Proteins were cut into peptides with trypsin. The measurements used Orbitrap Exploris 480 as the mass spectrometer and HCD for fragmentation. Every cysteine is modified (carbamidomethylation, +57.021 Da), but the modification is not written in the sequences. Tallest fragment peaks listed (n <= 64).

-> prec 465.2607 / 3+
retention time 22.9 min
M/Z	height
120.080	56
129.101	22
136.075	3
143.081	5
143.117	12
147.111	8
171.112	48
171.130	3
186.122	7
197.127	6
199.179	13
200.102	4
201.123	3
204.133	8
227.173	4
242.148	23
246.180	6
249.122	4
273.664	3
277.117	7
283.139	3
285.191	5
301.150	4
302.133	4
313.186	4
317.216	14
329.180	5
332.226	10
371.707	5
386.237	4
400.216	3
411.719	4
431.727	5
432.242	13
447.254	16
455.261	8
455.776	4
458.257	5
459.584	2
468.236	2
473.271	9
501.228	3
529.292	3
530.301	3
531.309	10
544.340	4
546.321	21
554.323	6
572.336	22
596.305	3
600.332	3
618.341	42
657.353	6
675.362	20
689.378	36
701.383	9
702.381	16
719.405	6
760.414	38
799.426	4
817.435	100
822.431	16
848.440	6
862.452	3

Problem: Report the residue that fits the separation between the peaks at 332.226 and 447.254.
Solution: Here the gap is 115.028, a match for aspartate (D) with its residue mass of 115.027.

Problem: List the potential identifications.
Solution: KGSISVFEVDGKK
Probability correct: 99%
Other possibilities: nothing close

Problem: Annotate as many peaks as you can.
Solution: y1 = 147.111, y3 = 332.226, y4 = 447.254, y5 = 546.321, y5²⁺ = 273.664, y6 = 675.362, y7 = 822.431, y7²⁺ = 411.719, b2 = 186.122, b4 = 386.237, b5 = 473.271, b6 = 572.336, b7 = 719.405, b8 = 848.440, y1-H2O = 129.101, y5-NH3 = 529.292, y6-H2O = 657.353, y6-H2O²⁺ = 329.180, b5-H2O = 455.261, b6-H2O = 554.323, b7-NH3 = 702.381, a6 = 544.340, precursor-NH3³⁺ = 459.584, int. DGK = 301.150, Imm-F = 120.080
Probably co-isolated: LGAASVDLGK (2+, m/z 465.77): b2 = 171.112, y2 = 204.133, b3 = 242.148, b4 = 313.186, y3 = 317.216, b5 = 400.216, y4 = 432.242, y5 = 531.309, y6 = 618.341, y7 = 689.378, y8 = 760.414, y9 = 817.435